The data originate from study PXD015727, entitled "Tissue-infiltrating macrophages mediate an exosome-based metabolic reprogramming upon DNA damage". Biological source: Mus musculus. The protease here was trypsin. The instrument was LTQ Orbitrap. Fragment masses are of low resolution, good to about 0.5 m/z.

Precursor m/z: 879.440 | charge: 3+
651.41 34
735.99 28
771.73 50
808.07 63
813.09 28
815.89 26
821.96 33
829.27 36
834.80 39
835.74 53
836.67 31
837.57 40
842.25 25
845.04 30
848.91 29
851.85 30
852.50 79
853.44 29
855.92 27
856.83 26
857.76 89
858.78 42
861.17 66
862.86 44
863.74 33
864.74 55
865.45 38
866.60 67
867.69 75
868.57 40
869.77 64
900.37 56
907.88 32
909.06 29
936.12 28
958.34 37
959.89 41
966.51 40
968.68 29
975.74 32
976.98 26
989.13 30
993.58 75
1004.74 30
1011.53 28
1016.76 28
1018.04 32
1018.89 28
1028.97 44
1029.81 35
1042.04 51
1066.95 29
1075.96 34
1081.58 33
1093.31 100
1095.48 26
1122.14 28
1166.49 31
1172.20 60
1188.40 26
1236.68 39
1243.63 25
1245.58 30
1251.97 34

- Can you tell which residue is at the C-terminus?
  K, lysine.

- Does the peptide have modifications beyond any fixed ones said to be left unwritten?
  Yes. Reportable: oxidation on M3.

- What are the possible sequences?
  * AEM[+15.9949]QQILQGLDKVAEEWAQGTFK, probability 99%

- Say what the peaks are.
  651.41 (y6) | 735.99 (b13 2+) | 771.73 (b14 2+) | 813.09 (y21 3+) | 837.57 (y7) | 855.92 (y22 3+) | 900.37 (b16 2+) | 958.34 (b8) | 966.51 (y8) | 993.58 (b17 2+) | 1028.97 (b18 2+) | 1093.31 (b19 2+) | 1095.48 (y9) | 1166.49 (y10) | 1172.20 (b21 2+) | 1243.63 (b11) | 1245.58 (b22 2+)

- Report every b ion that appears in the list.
  b8, b11, b13, b14, b16, b17, b18, b19, b21 and b22.

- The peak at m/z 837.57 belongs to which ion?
  m/z 837.57 = y7; the last 7 residues (WAQGTFK), charge 1+.

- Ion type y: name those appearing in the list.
  y6, y7, y8, y9, y10, y21 and y22.

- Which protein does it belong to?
  Argininosuccinate lyase (Asl, Q91YI0), residues 58 to 80.